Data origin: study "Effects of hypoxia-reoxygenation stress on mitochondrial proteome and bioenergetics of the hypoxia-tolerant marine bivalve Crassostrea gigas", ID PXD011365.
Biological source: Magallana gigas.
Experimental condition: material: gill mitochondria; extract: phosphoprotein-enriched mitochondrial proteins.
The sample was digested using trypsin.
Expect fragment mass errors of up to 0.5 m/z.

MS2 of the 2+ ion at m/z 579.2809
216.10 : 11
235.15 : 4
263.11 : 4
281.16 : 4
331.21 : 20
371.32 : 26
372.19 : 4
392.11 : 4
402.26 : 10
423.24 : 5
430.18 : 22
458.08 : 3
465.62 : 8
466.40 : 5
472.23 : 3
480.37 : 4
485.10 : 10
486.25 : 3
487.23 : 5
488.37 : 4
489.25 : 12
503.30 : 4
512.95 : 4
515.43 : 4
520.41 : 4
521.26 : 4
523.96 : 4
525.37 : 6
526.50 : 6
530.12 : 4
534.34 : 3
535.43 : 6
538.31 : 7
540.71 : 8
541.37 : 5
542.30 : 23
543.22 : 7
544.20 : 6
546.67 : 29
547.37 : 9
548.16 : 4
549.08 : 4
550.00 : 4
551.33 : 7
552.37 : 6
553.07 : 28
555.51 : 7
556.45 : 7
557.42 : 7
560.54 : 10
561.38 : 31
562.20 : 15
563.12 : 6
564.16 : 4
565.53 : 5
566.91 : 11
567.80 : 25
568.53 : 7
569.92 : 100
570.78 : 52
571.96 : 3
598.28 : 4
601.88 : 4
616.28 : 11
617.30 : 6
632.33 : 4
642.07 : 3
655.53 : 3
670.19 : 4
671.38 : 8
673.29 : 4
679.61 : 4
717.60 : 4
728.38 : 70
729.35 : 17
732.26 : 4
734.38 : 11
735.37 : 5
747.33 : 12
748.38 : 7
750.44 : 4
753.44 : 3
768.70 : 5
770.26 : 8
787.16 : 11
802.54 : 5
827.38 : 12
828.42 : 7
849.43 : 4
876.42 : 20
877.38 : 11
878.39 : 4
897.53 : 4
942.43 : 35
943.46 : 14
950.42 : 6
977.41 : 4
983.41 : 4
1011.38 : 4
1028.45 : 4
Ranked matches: {"SQDVGEGNPVR": "99%"}
Modifications: none; Formula: C46H76N16O19; Theoretical neutral mass: 1156.5473 Da; Precursor mass error: -0.0 ppm; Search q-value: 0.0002; Measured neutral mass: 1156.547 Da; Order not fixed by the main ion series: S1-Q2, P9-V10
Identified fragments:
ion	m/z
precursor-H2O++	569.92
y7	728.38
y9	942.43
y3	371.32
y5	542.30
b4	430.18
b3	331.21
y7 iso1	729.35
y9 iso1	943.46
y8	827.38
b6	616.28
b2	216.10
a4	402.26
y6	671.38
b8-NH3	770.26
y5 iso1	543.22
y8 iso1	828.42
b6 iso1	617.30
b5	487.23
b10	983.41
b6-H2O	598.28
b7	673.29
y3 iso1	372.19